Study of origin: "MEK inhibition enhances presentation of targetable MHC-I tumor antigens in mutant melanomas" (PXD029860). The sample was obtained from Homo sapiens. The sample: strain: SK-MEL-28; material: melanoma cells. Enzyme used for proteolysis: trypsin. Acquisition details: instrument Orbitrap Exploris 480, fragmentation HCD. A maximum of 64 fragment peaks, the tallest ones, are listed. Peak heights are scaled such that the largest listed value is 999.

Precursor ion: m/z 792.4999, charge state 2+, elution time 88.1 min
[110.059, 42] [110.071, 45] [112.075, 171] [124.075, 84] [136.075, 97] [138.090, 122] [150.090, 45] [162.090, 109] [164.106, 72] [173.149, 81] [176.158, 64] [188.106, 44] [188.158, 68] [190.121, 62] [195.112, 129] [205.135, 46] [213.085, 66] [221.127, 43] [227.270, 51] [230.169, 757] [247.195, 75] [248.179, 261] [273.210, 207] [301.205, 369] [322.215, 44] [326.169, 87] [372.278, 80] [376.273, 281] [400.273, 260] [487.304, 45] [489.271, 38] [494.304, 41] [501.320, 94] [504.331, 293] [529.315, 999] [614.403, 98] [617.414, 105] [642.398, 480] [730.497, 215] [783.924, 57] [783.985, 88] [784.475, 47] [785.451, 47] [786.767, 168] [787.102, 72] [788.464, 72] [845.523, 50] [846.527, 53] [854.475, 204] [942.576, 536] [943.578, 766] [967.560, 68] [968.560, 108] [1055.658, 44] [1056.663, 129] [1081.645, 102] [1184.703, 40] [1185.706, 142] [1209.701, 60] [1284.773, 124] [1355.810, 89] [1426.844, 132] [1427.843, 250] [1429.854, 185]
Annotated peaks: y1+ +K[+229.1629] = 376.27, y2+ +Q = 504.33, y3+ +I = 617.41, y4+ +L = 730.50, y5+ +D = 845.52, y6+ +P = 942.58, y7+ +I = 1055.66, y8+ +E = 1184.70, b1+ +[+229.1629]-A = 301.21, b2+ +V = 400.27, b3+ +E = 529.32, b4+ +I = 642.40, b6+ +PD = 854.48, b7+ +L = 967.56, y2-NH3+ = 487.30, a1+ = 273.21, a2+ = 372.28, a3+ = 501.32, a4+ = 614.40, internal PD = 213.09, internal IPD = 326.17, intact tag = 230.17, y5+ M+1 = 846.53
Candidate: [+229.1629]-AVEIPDLIQK[+229.1629] [almost certain, 99%]
Elemental formula: C67[13C]8H128N14[15N]2O20
Mass error: +9.6 ppm
Explained intensity: 55%
Precursor neutral mass: 1582.985 Da
Order not shown by the fragments: none